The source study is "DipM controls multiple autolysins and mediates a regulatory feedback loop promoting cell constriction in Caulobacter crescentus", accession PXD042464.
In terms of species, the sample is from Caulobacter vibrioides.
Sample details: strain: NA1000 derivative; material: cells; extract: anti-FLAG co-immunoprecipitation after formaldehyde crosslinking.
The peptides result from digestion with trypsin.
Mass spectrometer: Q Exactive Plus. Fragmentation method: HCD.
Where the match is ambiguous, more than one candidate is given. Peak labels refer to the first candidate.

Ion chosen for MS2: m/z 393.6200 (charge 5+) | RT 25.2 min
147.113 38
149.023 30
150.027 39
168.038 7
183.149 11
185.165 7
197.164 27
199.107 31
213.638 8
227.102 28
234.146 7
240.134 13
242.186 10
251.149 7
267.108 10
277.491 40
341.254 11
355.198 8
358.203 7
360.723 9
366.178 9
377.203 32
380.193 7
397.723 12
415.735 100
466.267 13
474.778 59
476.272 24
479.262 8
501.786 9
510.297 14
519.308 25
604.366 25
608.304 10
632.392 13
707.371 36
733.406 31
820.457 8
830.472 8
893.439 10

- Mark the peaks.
  415.74: y7^2+, 474.78: b8^2+, 277.49: y7^3+, 147.11: y1, 377.20: y3, 199.11: internal PE-28, 733.41: y6, 227.10: internal PE, 604.37: y5, 476.27: y4, 510.30: b9^2+, 466.27: b8-17^2+, 341.25: b3, 267.11: internal EH, 242.19: b2, 360.72: b6^2+, 366.18: internal HLD, 501.79: b9-17^2+, 355.20: internal PEK, 479.26: internal VIEH, 251.15: internal HL, 380.19: internal IEH, 358.20: y6-18^2+

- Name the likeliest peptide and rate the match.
  KIVIEHLDADPEKVTEK
Confidence: very high
Not ruled out: none

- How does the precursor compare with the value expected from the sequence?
  With a calculated m/z of 393.6198, the error comes to +0.5 ppm.